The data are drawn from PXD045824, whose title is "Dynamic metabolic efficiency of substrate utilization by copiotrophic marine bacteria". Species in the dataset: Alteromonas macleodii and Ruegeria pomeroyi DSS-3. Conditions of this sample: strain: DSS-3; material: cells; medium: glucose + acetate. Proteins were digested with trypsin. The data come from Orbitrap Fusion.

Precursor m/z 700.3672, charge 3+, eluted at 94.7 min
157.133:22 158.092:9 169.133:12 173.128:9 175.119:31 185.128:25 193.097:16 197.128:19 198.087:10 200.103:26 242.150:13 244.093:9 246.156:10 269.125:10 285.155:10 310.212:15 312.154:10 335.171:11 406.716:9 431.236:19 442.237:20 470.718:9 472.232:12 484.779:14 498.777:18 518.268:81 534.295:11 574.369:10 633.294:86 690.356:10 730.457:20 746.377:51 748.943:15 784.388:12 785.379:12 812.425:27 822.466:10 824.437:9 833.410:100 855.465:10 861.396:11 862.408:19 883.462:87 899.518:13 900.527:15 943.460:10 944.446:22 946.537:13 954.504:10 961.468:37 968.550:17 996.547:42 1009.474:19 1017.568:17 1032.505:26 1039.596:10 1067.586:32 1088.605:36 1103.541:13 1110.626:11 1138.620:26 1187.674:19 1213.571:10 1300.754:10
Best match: AADLREGVALAAQSIDSGQAR
How sure: secure, 99%
Also possible: none found
Mods: none
Calculated monoisotopic mass: 2098.0767 Da
Precursor mass error: +1.5 ppm
Explained intensity: 66%
From protein: Anthranilate phosphoribosyltransferase (trpD, Q5LRH8)
Location: 305-325
Species: Ruegeria pomeroyi
Precursor neutral mass: 2098.080 Da
Order taken from the database: A1-V8, G18-Q19
Marked peaks: internal AL-CO 157.133 | y1-NH3 158.092 | y1 175.119 | internal AL 185.128 | internal AQ 200.103 | y2 246.156 | b8^2+ 406.716 | y4 431.236 | b9^2+ 442.237 | y9-H2O^2+ 472.232 | b10^2+ 498.777 | y5 518.268 | b11^2+ 534.295 | y6 633.294 | y7 746.377 | b8 812.425 | y8 833.410 | a9 855.465 | b9 883.462 | y9-H2O 943.460 | y9-NH3 944.446 | y9 961.468 | a10 968.550 | b10 996.547 | y10 1032.505 | a11 1039.596 | b11 1067.586 | y11 1103.541 | a12 1110.626 | b12 1138.620